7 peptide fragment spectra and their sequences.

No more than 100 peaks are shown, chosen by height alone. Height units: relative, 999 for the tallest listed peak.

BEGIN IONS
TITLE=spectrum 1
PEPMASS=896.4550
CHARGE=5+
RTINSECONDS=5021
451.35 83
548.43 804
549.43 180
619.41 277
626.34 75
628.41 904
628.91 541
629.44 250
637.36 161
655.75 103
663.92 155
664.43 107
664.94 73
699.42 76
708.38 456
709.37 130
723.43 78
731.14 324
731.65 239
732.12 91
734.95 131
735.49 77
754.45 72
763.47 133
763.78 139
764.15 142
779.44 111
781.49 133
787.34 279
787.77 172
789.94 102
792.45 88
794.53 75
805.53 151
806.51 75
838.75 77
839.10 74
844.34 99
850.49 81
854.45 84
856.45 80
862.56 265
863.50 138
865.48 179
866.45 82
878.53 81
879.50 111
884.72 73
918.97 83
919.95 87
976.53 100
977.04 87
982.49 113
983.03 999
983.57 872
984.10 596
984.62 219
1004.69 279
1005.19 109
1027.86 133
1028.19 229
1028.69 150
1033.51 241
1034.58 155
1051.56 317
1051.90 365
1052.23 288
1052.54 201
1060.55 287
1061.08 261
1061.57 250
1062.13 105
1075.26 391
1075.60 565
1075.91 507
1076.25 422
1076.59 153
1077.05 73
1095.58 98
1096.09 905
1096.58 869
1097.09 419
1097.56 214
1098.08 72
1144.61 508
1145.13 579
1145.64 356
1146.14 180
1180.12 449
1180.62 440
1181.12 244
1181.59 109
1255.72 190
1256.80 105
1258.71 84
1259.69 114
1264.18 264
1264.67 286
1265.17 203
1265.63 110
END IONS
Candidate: [iTRAQ8plex]-AEPEK[iTRAQ8plex]SEGAAEEQPEPAPAPEQEAAAPGPAAGGEAPK[iTRAQ8plex]
Reliability: 99%
Calculated mass: 4477.2653 Da
Protein: Brain acid soluble protein 1 (Basp1, Q05175)
Precursor neutral mass: 4477.239 Da
Labelled peaks: 451.35 y(1) +K[iTRAQ8plex] | 548.43 y(2) +P | 619.41 y(3) +A | 805.53 y(5) +GE | 862.56 y(6) +G | 1004.69 y(8) +AA | 1255.72 y(11) +PGP | 628.41 y(11)++ | 699.42 y(13)++ +AA | 976.53 y(18)++ | 1060.55 y(20)++ +PA | 754.45 b(9)++ | 789.94 b(10)++ +A | 983.03 b(13)++ +EEQ | 1180.12 b(17)++ | 1264.18 b(19)++ +PA | 1096.09 y(21)++ or b(15)++ | 1144.61 y(22)++ or b(16)++ | 549.43 y(2) iso1 | 806.51 y(5) iso1 | 863.50 y(6) iso1 | 1256.80 y(11) iso1

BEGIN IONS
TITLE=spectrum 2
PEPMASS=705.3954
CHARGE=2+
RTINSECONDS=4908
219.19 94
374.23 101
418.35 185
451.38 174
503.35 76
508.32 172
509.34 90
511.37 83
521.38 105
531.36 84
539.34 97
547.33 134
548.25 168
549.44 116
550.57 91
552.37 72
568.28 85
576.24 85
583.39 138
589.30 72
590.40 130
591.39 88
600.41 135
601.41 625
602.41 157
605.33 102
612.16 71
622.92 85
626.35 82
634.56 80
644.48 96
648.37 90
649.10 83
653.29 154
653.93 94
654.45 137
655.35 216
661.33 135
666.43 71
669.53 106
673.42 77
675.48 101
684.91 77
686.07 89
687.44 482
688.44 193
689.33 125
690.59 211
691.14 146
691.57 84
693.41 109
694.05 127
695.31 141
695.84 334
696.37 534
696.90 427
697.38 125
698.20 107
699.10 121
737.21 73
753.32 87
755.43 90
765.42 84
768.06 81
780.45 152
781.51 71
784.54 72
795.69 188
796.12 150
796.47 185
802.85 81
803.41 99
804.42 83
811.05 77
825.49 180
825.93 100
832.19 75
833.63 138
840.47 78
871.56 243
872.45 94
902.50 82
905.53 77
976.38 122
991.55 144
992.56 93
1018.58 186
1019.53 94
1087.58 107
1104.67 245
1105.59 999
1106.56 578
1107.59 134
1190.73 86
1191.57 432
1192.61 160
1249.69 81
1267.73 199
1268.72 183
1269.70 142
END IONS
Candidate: [iTRAQ8plex]-SFSEFGK[iTRAQ8plex]
Reliability: 90%
Calculated mass: 1408.7812 Da
Precursor neutral mass: 1408.776 Da
Labelled peaks: 451.38 y(1) +K[iTRAQ8plex] | 508.32 y(2) +G | 655.35 y(3) +F | 784.54 y(4) +E | 871.56 y(5) +S | 1018.58 y(6) +F | 539.34 b(2) +[iTRAQ8plex]-SF | 626.35 b(3) +S | 755.43 b(4) +E | 902.50 b(5) +F | 521.38 b(2)-H2O | 511.37 a(2) | 696.37 precursor-H2O++ | 872.45 y(5) iso1 | 1019.53 y(6) iso1

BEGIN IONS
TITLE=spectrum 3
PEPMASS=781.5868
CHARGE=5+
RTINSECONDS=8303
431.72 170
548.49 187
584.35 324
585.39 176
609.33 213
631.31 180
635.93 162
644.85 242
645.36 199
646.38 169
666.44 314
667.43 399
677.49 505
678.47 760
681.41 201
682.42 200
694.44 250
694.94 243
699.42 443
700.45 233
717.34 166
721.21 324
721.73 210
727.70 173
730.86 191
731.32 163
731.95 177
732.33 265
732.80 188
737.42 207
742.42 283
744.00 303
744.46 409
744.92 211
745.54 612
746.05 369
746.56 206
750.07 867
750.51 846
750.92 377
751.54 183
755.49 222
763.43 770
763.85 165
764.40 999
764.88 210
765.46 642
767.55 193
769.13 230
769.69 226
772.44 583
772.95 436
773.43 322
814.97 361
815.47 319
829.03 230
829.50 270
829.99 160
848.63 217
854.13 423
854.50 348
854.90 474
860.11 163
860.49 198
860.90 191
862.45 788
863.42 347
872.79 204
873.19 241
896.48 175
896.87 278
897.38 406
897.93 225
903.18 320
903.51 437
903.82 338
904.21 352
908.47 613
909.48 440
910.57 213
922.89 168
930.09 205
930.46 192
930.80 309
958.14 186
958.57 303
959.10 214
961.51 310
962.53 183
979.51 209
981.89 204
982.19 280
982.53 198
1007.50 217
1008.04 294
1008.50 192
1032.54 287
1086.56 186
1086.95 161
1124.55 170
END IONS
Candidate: [iTRAQ8plex]-VEMEDAHTAVVGIPHGLEDWSFFAVYDGHAGSR
Reliability: 99%
Calculated mass: 3902.8629 Da
Protein: Protein phosphatase 1B (Ppm1b, P35815)
Precursor neutral mass: 3902.898 Da
Labelled peaks: 584.35 y(6) | 699.42 y(7) +D | 862.45 y(8) +Y | 961.51 y(9) +V | 1032.54 y(10) +A | 1007.50 y(18)++ | 908.47 b(5) | 979.51 b(6) +A | 694.44 b(10)++ | 744.00 b(11)++ +V | 772.44 b(12)++ +G | 829.03 b(13)++ +I | 700.45 y(7) iso1 | 863.42 y(8) iso1 | 909.48 b(5) iso1 | 962.53 y(9) iso1

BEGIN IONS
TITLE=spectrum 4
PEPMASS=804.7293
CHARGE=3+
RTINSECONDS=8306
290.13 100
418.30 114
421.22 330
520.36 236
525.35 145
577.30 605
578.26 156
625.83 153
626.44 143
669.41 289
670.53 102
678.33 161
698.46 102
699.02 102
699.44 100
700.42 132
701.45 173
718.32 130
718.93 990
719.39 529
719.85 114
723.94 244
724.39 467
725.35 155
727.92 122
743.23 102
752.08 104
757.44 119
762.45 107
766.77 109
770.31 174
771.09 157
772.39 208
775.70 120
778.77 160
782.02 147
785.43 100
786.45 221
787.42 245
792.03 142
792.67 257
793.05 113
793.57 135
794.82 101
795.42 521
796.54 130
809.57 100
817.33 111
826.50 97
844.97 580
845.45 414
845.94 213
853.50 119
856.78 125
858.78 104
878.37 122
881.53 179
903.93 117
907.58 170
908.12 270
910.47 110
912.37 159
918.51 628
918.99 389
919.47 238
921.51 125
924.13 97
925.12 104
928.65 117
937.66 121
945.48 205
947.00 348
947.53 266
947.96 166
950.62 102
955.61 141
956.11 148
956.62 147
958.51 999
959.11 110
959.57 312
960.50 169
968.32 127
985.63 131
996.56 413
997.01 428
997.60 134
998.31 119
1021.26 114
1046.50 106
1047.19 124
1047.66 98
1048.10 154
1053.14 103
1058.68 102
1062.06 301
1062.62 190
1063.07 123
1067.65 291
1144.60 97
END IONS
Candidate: [iTRAQ8plex]-ISGTAFSVGSGSVYAFGVMDR
Reliability: 99%
Calculated mass: 2411.2098 Da
Protein: Proteasome subunit beta type-5 (Psmb5, P28075)
Precursor neutral mass: 2411.166 Da
Labelled peaks: 290.13 y(2) +DR | 421.22 y(3) +M | 520.36 y(4) +V | 577.30 y(5) +G | 724.39 y(6) +F | 795.42 y(7) +A | 958.51 y(8) +Y | 1144.60 y(10) +SV | 418.30 b(1) +[iTRAQ8plex]-I | 881.53 b(6) | 1067.65 b(8) +SV | 727.92 b(13)++ | 809.57 b(14)++ +Y | 844.97 b(15)++ +A | 918.51 b(16)++ +F | 947.00 b(17)++ +G | 997.01 b(18)++ +V | 1062.06 b(19)++ +M | 718.93 b(13)-H2O++ | 578.26 y(5) iso1 | 725.35 y(6) iso1 | 796.54 y(7) iso1

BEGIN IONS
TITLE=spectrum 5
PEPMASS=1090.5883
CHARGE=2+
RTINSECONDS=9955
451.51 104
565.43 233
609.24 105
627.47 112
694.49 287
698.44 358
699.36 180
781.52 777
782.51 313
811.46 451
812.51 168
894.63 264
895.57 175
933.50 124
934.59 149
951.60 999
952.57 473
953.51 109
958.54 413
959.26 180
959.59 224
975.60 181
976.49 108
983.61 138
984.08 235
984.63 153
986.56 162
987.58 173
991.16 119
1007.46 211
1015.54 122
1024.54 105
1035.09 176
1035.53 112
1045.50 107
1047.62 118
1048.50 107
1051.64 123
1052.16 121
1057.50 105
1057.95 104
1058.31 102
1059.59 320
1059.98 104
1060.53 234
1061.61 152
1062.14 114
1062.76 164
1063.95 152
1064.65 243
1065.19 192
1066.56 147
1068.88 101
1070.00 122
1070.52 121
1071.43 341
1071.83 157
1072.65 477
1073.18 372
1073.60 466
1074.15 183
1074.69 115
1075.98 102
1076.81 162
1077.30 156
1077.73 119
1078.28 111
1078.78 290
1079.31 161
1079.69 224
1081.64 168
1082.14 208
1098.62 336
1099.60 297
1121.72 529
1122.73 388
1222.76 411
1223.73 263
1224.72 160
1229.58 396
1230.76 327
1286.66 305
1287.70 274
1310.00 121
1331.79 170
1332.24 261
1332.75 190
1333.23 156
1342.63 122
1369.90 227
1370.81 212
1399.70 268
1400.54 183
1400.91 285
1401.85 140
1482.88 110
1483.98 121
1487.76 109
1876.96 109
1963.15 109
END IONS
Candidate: [Acetyl]-ATPDSLALFTGLGLSENK[iTRAQ8plex]
Reliability: 99%
Calculated mass: 2179.1679 Da
Protein: Glutamine--tRNA ligase (Qars1, Q66H61)
Precursor neutral mass: 2179.162 Da
Labelled peaks: 451.51 y(1) +K[iTRAQ8plex] | 565.43 y(2) +N | 694.49 y(3) +E | 781.52 y(4) +S | 894.63 y(5) +L | 951.60 y(6) +G | 1064.65 y(7) +L | 1121.72 y(8) +G | 1222.76 y(9) +T | 1369.90 y(10) +F | 1482.88 y(11) +L | 983.61 y(16)++ | 627.47 b(6) | 698.44 b(7) +A | 811.46 b(8) +L | 958.54 b(9) +F | 1059.59 b(10) +T | 1229.58 b(12) +GL | 1286.66 b(13) +G | 1399.70 b(14) +L | 934.59 y(6)-NH3 | 1047.62 y(7)-NH3 | 609.24 b(6)-H2O | 1098.62 b(11)-H2O | 1081.64 precursor-H2O++ | 699.36 b(7) iso1 | 782.51 y(4) iso1 | 812.51 b(8) iso1 | 895.57 y(5) iso1 | 952.57 y(6) iso1 | 1099.60 b(11)-H2O iso1 | 1122.73 y(8) iso1 | 1223.73 y(9) iso1 | 1230.76 b(12) iso1 | 1287.70 b(13) iso1 | 1370.81 y(10) iso1 | 1400.54 b(14) iso1 | 1483.98 y(11) iso1

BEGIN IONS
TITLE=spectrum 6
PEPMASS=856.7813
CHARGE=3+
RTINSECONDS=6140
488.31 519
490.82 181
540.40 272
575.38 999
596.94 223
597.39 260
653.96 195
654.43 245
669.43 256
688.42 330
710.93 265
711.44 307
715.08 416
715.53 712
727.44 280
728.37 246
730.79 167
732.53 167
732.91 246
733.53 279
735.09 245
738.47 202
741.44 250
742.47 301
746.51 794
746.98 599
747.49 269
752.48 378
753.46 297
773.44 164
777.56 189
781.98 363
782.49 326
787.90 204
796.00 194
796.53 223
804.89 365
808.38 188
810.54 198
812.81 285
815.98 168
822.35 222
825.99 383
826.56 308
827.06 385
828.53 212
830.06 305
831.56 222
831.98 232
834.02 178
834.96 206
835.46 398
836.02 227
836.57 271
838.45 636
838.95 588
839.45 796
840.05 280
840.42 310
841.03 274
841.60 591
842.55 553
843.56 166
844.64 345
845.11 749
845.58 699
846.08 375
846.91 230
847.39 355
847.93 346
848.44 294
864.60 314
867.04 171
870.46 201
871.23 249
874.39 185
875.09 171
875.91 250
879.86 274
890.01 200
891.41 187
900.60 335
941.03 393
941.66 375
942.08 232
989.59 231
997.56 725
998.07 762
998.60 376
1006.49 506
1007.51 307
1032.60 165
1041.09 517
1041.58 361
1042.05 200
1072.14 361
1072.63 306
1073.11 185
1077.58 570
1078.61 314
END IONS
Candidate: [iTRAQ8plex]-VAGHPDVVINNAAGNFISPSER
Reliability: 99%
Calculated mass: 2567.3399 Da
Protein: 2,4-dienoyl-CoA reductase [(3E)-enoyl-CoA-producing], mitochondrial (Decr1, Q64591)
Precursor neutral mass: 2567.322 Da
Labelled peaks: 488.31 y(4) | 575.38 y(5) +S | 688.42 y(6) +I | 835.46 y(7) +F | 1006.49 y(9) +GN | 1077.58 y(10) +A | 844.64 y(16)++ | 669.43 b(4) | 490.82 b(7)++ +PDV | 540.40 b(8)++ +V | 596.94 b(9)++ +I | 653.96 b(10)++ +N | 710.93 b(11)++ +N | 746.51 b(12)++ +A | 781.98 b(13)++ +A | 810.54 b(14)++ +G | 941.03 b(16)++ +NF | 997.56 b(17)++ +I | 1041.09 b(18)++ +S | 1007.51 y(9) iso1 | 1078.61 y(10) iso1

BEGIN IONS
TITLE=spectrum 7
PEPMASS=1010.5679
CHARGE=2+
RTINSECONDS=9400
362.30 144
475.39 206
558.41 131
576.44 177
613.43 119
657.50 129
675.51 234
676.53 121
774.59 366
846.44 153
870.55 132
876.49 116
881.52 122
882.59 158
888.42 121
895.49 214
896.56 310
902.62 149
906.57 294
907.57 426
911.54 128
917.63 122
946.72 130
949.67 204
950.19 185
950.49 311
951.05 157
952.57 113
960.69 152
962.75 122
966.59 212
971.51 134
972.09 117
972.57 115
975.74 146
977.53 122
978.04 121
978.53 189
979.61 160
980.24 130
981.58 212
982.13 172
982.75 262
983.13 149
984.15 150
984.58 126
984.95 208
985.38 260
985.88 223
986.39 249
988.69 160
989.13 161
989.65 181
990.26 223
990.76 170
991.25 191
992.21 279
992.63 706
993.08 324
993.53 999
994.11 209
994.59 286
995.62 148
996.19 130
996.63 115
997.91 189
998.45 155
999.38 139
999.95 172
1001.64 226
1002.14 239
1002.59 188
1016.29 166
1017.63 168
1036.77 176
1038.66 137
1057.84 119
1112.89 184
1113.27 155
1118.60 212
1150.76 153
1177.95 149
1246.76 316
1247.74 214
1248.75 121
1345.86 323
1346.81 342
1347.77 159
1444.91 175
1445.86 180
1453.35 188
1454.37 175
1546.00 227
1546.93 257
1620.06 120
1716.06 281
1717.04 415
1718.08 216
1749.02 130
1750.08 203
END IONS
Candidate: [iTRAQ8plex]-GLTVVQTFQELVEPR
Reliability: 99%
Calculated mass: 2019.1307 Da
Precursor neutral mass: 2019.121 Da
Labelled peaks: 613.43 y(5) | 870.55 y(7) +QE | 1017.63 y(8) +F | 1118.60 y(9) +T | 1246.76 y(10) +Q | 1345.86 y(11) +V | 1444.91 y(12) +V | 1546.00 y(13) +T | 362.30 b(1) +[iTRAQ8plex]-G | 475.39 b(2) +L | 576.44 b(3) +T | 675.51 b(4) +V | 774.59 b(5) +V | 902.62 b(6) +Q | 1150.76 b(8) +TF | 1620.06 b(12) | 1749.02 b(13) +E | 558.41 b(3)-H2O | 657.50 b(4)-H2O | 975.74 a(7) | 1001.64 precursor-H2O++ | 676.53 b(4) iso1 | 1247.74 y(10) iso1 | 1346.81 y(11) iso1 | 1445.86 y(12) iso1 | 1546.93 y(13) iso1

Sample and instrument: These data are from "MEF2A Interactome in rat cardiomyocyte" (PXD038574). This one is from Rattus norvegicus. Sample conditions: strain: Sprague Dawley; material: primary neonatal cardiomyocytes; treatment: anti-Flag immunoprecipitation; medium: DMEM/F12 with 10% fetal bovine serum; mixed conditions: 3 Flag-MEF2A transfected and 3 non-transfected control IPs. The digest was prepared with trypsin. Acquired on Orbitrap Fusion with CID. Fragments were measured at unit resolution, so match them within 0.5 m/z.